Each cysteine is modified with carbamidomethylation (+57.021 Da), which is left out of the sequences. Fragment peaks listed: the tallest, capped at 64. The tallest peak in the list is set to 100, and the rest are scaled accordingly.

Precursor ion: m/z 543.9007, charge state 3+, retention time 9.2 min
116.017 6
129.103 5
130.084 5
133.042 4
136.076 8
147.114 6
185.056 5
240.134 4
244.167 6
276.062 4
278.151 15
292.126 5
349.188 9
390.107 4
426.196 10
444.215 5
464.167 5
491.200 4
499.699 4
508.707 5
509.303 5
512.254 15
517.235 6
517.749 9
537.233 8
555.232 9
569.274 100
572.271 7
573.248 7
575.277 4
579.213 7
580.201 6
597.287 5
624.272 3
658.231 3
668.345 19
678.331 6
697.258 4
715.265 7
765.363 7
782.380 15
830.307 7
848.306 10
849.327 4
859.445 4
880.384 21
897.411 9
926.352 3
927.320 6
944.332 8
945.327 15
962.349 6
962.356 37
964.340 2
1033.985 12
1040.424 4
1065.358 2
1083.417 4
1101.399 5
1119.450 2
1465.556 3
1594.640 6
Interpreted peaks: 129.10 y1-H2O | 130.08 y1-NH3 | 133.04 imm C(cam) | 136.08 imm Y | 147.11 y1 | 240.13 b2-H2O | 276.06 internal CD | 278.15 y2 | 292.13 internal GYA | 349.19 y3 | 390.11 internal CDN | 426.20 b4-H2O | 444.22 b4 | 512.25 y4 | 555.23 b5-H2O | 569.27 y5 | 573.25 b5 | 668.35 y6 | 715.27 b6-H2O | 765.36 y7-NH3 | 782.38 y7 | 830.31 b7-H2O | 848.31 b7 | 880.38 y8-NH3 | 897.41 y8 | 944.33 b8-H2O | 945.33 b8-NH3 | 962.35 b8 | 1040.42 y9-NH3 | 1101.40 b10-NH3 | 1465.56 b13-H2O
Plausible peptides:
* EKADECDNVGYAMK (99%)
Mods: only the fixed ones | Precursor error: -0.5 ppm | Matched intensity: 65% | Order taken from the database: E1-D4

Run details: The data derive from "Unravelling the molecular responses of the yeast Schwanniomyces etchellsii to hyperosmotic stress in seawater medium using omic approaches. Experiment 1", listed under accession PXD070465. Recorded for this sample: organism: Schwanniomyces etchellsii; strain: CECT 11406; material: yeast cells. The protein sample was treated with trypsin for digestion. The instrument in this experiment was TripleTOF 6600+.